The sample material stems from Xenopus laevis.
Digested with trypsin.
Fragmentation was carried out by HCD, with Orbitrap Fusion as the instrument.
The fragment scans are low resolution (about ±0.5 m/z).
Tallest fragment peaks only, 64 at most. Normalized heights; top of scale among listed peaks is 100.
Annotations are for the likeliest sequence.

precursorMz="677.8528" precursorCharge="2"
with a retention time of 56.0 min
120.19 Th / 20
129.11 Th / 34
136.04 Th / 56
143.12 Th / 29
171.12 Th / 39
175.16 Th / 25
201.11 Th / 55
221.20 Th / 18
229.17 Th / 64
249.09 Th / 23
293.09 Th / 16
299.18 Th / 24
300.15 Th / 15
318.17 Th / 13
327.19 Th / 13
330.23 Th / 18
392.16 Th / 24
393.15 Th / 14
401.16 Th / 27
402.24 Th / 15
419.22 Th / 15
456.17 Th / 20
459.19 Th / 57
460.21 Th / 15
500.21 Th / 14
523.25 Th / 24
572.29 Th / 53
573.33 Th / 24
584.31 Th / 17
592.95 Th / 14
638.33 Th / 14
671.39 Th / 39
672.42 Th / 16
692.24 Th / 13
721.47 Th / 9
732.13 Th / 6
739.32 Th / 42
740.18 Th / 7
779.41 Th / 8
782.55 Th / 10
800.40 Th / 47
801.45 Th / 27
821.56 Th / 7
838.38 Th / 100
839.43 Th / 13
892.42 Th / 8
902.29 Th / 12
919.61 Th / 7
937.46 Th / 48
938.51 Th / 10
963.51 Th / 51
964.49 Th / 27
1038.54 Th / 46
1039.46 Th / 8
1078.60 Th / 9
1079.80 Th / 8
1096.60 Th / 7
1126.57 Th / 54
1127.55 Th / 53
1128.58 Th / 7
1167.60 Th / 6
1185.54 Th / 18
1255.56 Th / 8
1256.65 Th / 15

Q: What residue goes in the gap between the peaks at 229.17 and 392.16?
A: The match is tyrosine (Y): gap 162.99, residue mass 163.06.

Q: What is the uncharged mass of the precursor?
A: Result 1353.691 Da; calc: (m/z − 1.00728) × 2.

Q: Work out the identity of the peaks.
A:
136.04  immonium Y
175.16  y(1)
201.11  a(2)
229.17  b(2)
392.16  b(3)
402.24  y(3)
459.19  y(4)
460.21  y(4) 13C
572.29  y(5)
573.33  y(5) 13C
671.39  y(6)
672.42  y(6) 13C
800.40  y(7)
801.45  y(7) 13C
963.51  y(8)
964.49  y(8) 13C
1126.57  y(9)
1255.56  y(10)

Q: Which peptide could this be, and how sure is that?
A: VEYYEVLGVQR
Certainty: very strong, 99%
Other candidates: n/a

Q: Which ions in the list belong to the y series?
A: y1, y3, y4, y5, y6, y7, y8, y9 and y10.